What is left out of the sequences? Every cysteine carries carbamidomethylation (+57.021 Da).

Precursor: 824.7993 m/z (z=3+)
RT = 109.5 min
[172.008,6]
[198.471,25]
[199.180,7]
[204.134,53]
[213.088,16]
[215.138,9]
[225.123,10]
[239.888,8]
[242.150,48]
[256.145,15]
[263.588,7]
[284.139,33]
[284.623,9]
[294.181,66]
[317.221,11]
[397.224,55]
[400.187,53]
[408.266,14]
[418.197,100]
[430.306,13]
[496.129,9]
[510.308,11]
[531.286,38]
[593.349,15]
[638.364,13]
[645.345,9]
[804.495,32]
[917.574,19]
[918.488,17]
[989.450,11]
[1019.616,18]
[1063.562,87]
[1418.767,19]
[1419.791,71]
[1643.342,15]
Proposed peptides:
1. IQPWILTTTPDSTTLQFVLIGK (0.90)
Mods: none
Molecular formula: C116H186N26O33
Calculated monoisotopic mass: 2471.3676 Da
Intensity explained: 30%
Cleavages seen: 8 of 21
Residues the ladder does not order: I1-Q2, P3-I5, L6-T9, P10-T14, Q16-V18, G21-K22
Peak identities: y2 (204.13), b2-NH3 (225.12), b2 (242.15), y3 (317.22), internal-PWI (397.22), y4 (430.31), internal-PWIL (510.31), b5 (638.36), y7 (804.50), y8 (917.57), y13 (1418.77)

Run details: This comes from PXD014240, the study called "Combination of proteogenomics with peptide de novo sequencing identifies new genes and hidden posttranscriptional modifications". Sample origin: Sordaria macrospora. The sample: strain: R19027 (wild type); genotype: wild type; genome: PRJNA391581; material: mycelium; time: 7 days; medium: BMM liquid medium; method: trypsin digestion, pH 8. Digested with trypsin.